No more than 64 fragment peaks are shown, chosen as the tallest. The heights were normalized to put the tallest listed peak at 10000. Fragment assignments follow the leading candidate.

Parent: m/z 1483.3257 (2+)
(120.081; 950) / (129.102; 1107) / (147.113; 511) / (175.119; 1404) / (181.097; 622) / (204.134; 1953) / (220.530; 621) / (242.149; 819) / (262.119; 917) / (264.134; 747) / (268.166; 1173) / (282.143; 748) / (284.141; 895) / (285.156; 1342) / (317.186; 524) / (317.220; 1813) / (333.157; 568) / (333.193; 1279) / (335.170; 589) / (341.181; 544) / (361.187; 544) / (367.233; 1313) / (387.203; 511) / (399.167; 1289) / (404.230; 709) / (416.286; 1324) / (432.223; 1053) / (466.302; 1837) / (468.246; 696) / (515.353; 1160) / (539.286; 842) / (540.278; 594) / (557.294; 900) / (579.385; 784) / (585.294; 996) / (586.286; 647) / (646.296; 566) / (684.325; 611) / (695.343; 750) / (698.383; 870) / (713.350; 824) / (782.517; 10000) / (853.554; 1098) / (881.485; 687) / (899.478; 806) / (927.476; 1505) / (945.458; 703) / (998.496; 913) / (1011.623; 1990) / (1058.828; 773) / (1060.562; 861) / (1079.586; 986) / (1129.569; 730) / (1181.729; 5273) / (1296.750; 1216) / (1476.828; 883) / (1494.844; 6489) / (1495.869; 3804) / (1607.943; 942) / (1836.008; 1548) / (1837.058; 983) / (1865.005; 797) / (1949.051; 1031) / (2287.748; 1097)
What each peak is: -
Putative IDs: unassigned

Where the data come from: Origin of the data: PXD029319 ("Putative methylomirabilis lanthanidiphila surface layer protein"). Sampled organism(s): Candidatus Methylomirabilis lanthanidiphila. Conditions of this sample: material: enriched S-layer patches from bioreactor enrichment culture; medium: nitrite mineral medium with methane; extract: S-layer enrichment (SDS boiling, ultracentrifugation). Proteins were cut into peptides with trypsin. These spectra were measured on Q Exactive.